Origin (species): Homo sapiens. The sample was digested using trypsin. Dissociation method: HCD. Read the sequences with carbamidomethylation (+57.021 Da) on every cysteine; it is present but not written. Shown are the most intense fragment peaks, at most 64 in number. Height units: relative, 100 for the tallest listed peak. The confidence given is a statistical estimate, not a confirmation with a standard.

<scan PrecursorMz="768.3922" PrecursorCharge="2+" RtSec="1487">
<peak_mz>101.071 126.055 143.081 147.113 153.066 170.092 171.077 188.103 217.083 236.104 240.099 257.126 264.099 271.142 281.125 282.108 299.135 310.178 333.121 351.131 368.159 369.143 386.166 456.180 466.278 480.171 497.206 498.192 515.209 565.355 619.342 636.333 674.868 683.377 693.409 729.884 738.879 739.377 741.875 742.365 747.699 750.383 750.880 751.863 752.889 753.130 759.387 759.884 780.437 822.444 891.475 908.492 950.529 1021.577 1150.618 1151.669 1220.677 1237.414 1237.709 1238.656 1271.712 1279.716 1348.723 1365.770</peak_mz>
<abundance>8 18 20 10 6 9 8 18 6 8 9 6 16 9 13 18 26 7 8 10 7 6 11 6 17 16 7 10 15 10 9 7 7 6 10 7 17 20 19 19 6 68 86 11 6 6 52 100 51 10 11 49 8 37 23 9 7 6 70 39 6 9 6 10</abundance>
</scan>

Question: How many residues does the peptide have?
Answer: 12 residues long.

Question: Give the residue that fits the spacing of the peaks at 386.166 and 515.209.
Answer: The gap is 129.043, which matches glutamate (E), residue mass 129.043.

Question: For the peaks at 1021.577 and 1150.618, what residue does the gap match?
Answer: The spacing comes out at 129.041. That corresponds to glutamate (E), residue mass 129.043.

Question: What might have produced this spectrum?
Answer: [+42.0106]-QQSELQSQVRYK (99%)

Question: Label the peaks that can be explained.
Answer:
- 147.11: y1+
- 310.18: y2+
- 466.28: y3+
- 565.36: y4+
- 693.41: y5+
- 780.44: y6+
- 908.49: y7+
- 1021.58: y8+
- 1150.62: y9+
- 619.34: y10++
- 171.08: b1+
- 299.14: b2+
- 386.17: b3+
- 515.21: b4+
- 891.48: y7-NH3+
- 281.13: b2-H2O+
- 282.11: b2-NH3+
- 368.16: b3-H2O+
- 369.14: b3-NH3+
- 497.21: b4-H2O+
- 498.19: b4-NH3+
- 143.08: a1+
- 271.14: a2+
- 759.39: precursor-H2O++
- 759.88: precursor-NH3++
- 217.08: int(SE)
- 101.07: imm(Q)

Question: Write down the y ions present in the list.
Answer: y1, y2, y3, y4, y5, y6, y7, y8, y9 and y10.